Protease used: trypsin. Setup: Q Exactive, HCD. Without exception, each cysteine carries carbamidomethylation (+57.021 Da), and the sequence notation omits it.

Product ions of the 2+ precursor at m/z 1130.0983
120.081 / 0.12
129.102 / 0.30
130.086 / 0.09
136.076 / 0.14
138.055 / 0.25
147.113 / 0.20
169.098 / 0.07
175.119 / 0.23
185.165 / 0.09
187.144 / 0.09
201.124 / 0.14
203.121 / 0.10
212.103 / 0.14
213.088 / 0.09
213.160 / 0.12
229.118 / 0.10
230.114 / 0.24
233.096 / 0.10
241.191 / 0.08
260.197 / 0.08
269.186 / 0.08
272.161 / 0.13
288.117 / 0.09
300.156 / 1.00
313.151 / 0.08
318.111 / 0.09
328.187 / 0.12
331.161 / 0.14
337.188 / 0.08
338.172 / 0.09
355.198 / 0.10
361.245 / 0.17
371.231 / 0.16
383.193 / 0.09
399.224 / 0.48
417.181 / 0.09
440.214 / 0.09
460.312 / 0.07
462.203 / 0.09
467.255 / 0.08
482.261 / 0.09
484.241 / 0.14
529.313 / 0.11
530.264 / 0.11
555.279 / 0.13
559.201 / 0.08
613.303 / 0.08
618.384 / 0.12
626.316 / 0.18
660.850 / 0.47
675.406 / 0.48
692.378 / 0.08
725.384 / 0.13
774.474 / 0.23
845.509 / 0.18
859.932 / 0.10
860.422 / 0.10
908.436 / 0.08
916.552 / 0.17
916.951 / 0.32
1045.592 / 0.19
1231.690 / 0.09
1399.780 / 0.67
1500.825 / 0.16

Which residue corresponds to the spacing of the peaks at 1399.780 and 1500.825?
With a residue mass of 101.048, threonine (T) matches the gap of 101.045.

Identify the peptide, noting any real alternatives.
AEVVMTQTPASVEAAVGGTVTIK (confidence 99%)

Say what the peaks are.
y1-H2O 129.102 | y1-NH3 130.086 | y1 147.113 | internal PA 169.098 | internal TV 201.124 | internal TQ-H2O 212.103 | internal EV 229.118 | internal TQ 230.114 | internal MT 233.096 | y2 260.197 | a3 272.161 | b3 300.156 | internal TQT-H2O 313.151 | internal EVV 328.187 | internal TQT 331.161 | internal PASV 355.198 | y3 361.245 | a4 371.231 | b4 399.224 | y4 460.312 | internal MTQT 462.203 | internal PASVE 484.241 | b5 530.264 | internal PASVEA 555.279 | b6-H2O 613.303 | y6 618.384 | y7 675.406 | y8 774.474 | y9 845.509 | b8 860.422 | y10 916.552 | y11 1045.592 | y13 1231.690 | y15 1399.780 | y16 1500.825

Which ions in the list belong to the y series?
y1, y2, y3, y4, y6, y7, y8, y9, y10, y11, y13, y15 and y16.

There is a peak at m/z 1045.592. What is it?
At m/z 1045.592: y11, corresponding to the last 11 residues (EAAVGGTVTIK), charge 1+.